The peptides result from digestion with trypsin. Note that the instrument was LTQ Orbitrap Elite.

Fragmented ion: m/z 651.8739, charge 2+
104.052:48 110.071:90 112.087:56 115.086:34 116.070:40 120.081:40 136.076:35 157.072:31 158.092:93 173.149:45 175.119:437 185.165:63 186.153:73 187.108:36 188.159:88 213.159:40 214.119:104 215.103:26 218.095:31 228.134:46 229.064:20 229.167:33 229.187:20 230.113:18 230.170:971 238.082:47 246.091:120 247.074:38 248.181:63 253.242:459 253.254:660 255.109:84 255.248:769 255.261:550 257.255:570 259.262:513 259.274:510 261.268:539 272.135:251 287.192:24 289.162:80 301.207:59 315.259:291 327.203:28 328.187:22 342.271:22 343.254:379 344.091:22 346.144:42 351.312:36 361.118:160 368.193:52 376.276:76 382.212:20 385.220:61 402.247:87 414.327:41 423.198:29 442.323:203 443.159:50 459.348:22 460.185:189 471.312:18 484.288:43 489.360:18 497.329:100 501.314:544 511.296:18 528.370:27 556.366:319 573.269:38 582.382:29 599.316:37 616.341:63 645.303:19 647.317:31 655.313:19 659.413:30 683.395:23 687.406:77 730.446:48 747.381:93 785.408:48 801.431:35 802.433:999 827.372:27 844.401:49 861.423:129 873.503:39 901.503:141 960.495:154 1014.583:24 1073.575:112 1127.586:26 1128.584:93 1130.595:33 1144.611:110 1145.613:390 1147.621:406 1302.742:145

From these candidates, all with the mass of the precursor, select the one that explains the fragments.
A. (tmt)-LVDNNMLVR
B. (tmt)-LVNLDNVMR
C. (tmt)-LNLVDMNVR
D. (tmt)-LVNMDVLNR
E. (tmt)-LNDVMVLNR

D, (tmt)-LVNMDVLNR. Count of matched b and y ions: 5 for A, 7 for B, 3 for C, 15 for D and 9 for E.

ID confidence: firm
What each peak is: b_5 = 802.43; cleaved tag = 230.17; y_4 = 501.31; y_1 = 175.12; b_1 = 343.25; b_3 = 556.37; a_1 = 315.26; y_2-NH3 = 272.14; b_2 = 442.32; VNMD internal = 460.19; NMD internal = 361.12; y_8 = 960.50; precursor = 1302.74; b_6 = 901.50; y_7 = 861.42; y_1-NH3 = 158.09; y_6 = 747.38; y_3 = 402.25; y_2 = 289.16; b_4 = 687.41; y_5 = 616.34; y_3-NH3 = 385.22; Imm-R-NH3 = 112.09; y_7-NH3 = 844.40; b_5-NH3 = 785.41; Imm-M = 104.05; y_4-NH3 = 484.29; MDV internal = 346.14; a_2 = 414.33; a_6 = 873.50; y_5-NH3 = 599.32; a_4 = 659.41; VLN internal = 327.20; a_3 = 528.37; b_7 = 1014.58; DVL internal = 328.19